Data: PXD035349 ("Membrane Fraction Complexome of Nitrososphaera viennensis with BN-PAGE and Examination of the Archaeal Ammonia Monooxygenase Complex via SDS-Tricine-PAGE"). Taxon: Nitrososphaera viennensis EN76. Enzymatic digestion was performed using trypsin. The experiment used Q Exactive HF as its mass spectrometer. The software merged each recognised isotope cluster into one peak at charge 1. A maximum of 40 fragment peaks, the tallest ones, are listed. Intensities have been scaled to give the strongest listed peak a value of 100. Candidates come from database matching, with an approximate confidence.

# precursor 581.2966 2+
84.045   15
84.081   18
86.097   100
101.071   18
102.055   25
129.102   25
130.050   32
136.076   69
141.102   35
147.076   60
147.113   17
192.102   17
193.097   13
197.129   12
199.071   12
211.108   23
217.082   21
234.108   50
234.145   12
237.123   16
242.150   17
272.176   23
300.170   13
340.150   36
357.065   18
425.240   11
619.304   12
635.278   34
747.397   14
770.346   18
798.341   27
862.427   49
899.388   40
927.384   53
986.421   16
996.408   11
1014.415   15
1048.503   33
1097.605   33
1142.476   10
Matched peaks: 147.113 = y1+ +K; 619.304 = y6+; 747.397 = y7+ +K; 862.427 = y8+ +D; 1048.503 = y9+ +W; 300.170 = b2+ +LW; 129.102 = y1-H2O+; 272.176 = a2+; 84.045 = Q-NH3 immonium; 84.081 = K-NH3 immonium; 86.097 = L/I immonium; 101.071 = Q immonium
First choice: LWDKDAASQK
Chance of being right: 98%
Alternatives: none
Precursor error: -3.4 ppm | Share of listed intensity explained: 32% | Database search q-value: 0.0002 | Protein's organism: Nitrososphaera viennensis